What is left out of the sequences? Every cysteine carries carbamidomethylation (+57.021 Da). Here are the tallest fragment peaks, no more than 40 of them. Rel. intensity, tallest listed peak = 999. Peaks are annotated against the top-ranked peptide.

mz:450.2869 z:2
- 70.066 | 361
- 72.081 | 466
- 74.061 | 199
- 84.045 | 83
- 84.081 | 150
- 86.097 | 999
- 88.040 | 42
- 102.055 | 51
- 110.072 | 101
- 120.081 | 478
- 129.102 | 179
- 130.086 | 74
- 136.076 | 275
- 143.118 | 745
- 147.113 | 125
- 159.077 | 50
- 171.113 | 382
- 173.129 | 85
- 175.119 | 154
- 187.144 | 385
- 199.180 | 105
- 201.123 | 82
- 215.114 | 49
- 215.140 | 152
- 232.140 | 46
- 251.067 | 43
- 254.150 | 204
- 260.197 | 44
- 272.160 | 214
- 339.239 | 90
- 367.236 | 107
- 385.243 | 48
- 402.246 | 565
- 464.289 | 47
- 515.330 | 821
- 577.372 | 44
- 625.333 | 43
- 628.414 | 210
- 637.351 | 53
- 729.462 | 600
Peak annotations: 72.081 imm V | 74.061 imm T | 86.097 imm L/I | 143.118 a2 | 171.113 b2 | 173.129 int VT-CO | 175.119 y1 | 187.144 int TI-CO | 201.123 int VT | 215.114 y2-NH3 | 215.140 int TI | 232.140 y2 | 254.150 b3-H2O | 272.160 b3 | 367.236 b4-H2O | 385.243 b4 | 402.246 y4 | 515.330 y5 | 628.414 y6 | 729.462 y7
Plausible peptides: {"AVTILGLGR": "99%"}
Modifications: none
Chemical formula: C40H74N12O11
Calculated mass: 898.5600 Da
Error: -0.8 ppm
Matched intensity: 73%
Neutral mass: 898.559 Da
Order not fixed by the main ion series: A1-V2, G6-L7

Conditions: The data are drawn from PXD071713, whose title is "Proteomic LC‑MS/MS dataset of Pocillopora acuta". organism=Pocillopora acuta. Experimental condition: material: whole larvae (pool of 10); time: stage 4 settler. Digestion enzyme: trypsin. The peptide ions were fragmented by HCD; the mass spectrometer was Q Exactive HF.